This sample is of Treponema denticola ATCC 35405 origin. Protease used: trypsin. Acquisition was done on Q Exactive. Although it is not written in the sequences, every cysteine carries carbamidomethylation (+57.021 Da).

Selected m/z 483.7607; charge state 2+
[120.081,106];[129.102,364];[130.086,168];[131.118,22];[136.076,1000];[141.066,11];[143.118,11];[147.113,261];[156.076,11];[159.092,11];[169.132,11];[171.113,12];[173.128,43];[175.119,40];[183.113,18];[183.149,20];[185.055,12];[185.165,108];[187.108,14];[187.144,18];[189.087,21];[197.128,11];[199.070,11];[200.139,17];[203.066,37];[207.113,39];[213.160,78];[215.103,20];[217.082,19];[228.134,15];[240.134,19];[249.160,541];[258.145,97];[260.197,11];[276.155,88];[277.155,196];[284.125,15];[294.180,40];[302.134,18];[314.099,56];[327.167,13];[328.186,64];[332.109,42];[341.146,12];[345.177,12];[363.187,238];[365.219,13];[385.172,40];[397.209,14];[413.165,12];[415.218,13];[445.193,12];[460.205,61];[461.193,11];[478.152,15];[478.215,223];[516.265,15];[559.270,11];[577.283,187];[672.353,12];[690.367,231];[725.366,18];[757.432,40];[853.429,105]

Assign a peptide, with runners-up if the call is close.
IYLVDSEK
Confidence in the match: 99%

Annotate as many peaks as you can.
* 147.11 = y1
* 276.16 = y2
* 363.19 = y3
* 478.22 = y4
* 577.28 = y5
* 690.37 = y6
* 853.43 = y7
* 277.16 = b2
* 129.10 = y1-H2O
* 130.09 = y1-NH3
* 258.15 = y2-H2O
* 345.18 = y3-H2O
* 460.21 = y4-H2O
* 559.27 = y5-H2O
* 672.35 = y6-H2O
* 249.16 = a2
* 185.06 = internal DS-H2O
* 185.17 = internal LV-CO
* 187.11 = internal VD-CO
* 189.09 = internal SE-CO
* 199.07 = internal SE-H2O
* 203.07 = internal DS
* 213.16 = internal LV
* 215.10 = internal VD
* 217.08 = internal SE
* 284.13 = internal VDS-H2O
* 302.13 = internal VDS
* 314.10 = internal DSE-H2O
* 328.19 = internal LVD
* 332.11 = internal DSE
* 415.22 = internal LVDS
* 136.08 = imm Y

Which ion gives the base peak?
The peak at m/z 136.076 is assigned to imm Y, which represents the immonium ion of tyrosine.

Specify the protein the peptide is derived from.
Lipoprotein, putative (TDE_0117, Q73RH1), residues 182 to 189.